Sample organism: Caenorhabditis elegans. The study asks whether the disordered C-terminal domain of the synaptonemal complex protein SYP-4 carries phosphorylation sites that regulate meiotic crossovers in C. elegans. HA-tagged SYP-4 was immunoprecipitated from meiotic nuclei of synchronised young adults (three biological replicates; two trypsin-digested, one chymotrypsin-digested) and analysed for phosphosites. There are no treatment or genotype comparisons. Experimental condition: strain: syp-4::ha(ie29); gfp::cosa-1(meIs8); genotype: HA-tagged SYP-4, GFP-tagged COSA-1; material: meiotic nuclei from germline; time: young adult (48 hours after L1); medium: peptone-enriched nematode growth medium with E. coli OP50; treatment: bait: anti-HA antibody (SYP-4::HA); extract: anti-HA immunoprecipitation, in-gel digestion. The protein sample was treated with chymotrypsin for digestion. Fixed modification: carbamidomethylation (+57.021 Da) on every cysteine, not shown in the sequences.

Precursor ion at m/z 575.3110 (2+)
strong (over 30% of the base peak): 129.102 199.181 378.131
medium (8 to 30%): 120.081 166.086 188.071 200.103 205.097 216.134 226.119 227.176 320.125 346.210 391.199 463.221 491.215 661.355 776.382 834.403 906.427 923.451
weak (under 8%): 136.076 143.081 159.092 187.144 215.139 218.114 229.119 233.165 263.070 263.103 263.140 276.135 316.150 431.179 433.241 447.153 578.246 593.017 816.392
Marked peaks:
- 218.114: y2
- 346.210: y3
- 433.241: y4
- 661.355: y6
- 776.382: y7
- 923.451: y8
- 227.176: b2
- 200.103: y2-18
- 906.427: y8-17
- 199.181: a2
- 216.134: int SK
- 229.119: int DL
- 263.103: int FD
- 316.150: int DLS
- 378.131: int FDD
- 431.179: int DDLS
- 491.215: int IFDD
- 120.081: imm(F)
Candidates:
#1 IIFDDLSKQA (very high)
Molecular formula: C52H84N12O17
Mass error: -0.3 ppm
From protein: ATP synthase subunit alpha, mitochondrial (atp-1, Q9XXK1)
Location: 294-303
Organism: Caenorhabditis elegans
Precursor neutral mass: 1148.607 Da
Cleavage: one end was not made by the enzyme
Order not shown by the fragments: D5-L6, Q9-A10